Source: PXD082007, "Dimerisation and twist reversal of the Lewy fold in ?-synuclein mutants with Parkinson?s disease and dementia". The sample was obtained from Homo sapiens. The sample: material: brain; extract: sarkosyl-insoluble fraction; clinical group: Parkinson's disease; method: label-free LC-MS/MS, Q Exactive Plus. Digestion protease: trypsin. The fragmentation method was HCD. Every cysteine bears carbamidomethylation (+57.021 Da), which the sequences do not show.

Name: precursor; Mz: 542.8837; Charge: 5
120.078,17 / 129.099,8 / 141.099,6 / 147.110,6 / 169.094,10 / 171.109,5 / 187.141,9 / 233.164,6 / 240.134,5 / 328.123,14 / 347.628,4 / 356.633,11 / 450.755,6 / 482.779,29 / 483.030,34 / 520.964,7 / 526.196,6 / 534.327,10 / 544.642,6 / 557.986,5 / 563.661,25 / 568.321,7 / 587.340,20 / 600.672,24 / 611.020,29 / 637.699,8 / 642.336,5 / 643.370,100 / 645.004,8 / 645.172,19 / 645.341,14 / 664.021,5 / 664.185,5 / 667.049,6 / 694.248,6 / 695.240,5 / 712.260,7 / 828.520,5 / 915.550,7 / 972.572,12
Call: QYSM(+15.99)EGAPAAPFRPSQGFLSRRLK
Confidence in the match: fairly high
Modified residues: oxidation on M4 | Elemental formula: C120H188N36O34S | Precursor mass error: +0.4 ppm | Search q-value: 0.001 | Measured neutral mass: 2709.382 Da
Ion assignments:
240.134 int(APA)
526.196 b4
563.661 y14^3+
587.340 y15^3+
611.020 y16^3+
643.370 y17^3+
667.049 y18^3+
694.248 b6-18
695.240 b6-17
712.260 b6